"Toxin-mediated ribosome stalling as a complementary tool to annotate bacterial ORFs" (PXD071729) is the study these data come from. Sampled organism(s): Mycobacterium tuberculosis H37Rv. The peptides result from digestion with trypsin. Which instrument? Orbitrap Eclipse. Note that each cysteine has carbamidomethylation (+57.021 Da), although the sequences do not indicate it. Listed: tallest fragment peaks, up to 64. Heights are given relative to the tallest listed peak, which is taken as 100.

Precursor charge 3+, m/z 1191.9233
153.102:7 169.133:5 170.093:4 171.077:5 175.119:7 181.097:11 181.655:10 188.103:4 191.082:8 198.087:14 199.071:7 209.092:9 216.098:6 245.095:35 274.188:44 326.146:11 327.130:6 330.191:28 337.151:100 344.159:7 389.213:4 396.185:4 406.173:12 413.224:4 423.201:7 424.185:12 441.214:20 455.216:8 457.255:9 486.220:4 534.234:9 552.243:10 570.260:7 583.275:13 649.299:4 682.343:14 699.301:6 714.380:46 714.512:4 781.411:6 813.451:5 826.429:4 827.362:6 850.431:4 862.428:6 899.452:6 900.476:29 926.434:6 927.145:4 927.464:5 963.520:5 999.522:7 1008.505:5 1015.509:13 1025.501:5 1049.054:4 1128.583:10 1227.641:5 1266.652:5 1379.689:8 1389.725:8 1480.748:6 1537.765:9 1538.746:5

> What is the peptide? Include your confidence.
[-17.0265]-QPQSQPM[+15.9949]PVEEQVVSIFLGTGGHLDSVPVEDVR - almost certain, 99%

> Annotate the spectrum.
b3 (337.151), y6 (714.380), y2 (274.188), int(PM[+15.9949]) (245.095), y8 (900.476), int(PM[+15.9949]PV) (441.214), int(QS-H2O) (198.087), int(PVEEQV) (682.343), int(PVEEQ) (583.275), y9 (1015.509), b4 (424.185), b4-H2O (406.173), int(QSQ-H2O) (326.146), a2 (181.097), b5 (552.243), y10 (1128.583), y15 (1537.765), b2 (209.092), b5-H2O (534.234), y26(2+) (1389.725), y13 (1379.689), b2-H2O (191.082), int(PVEE) (455.216), int(QSQ) (344.159), y1 (175.119), y19(2+) (999.522), int(GHLD) (423.201), int(PM[+15.9949]PVE) (570.260), y14 (1480.748), int(PM[+15.9949]PVEE) (699.301), y17(2+) (899.452), int(QS) (216.098), y7 (813.451), y20(2+) (1049.054), b6 (649.299), int(VEEQ) (486.220), int(QS-CO) (188.103), y3 (389.213)

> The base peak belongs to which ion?
That peak, m/z 337.151, is b3: the first 3 residues (QPQ), charge 1+.

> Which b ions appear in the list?
b2, b3, b4, b5 and b6.

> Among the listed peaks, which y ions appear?
y1, y2, y3, y6, y7, y8, y9, y10, y13, y14, y15, y17, y19, y20 and y26.

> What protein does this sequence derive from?
ATP synthase subunit alpha (atpA, P9WPU7), residues 433 to 465.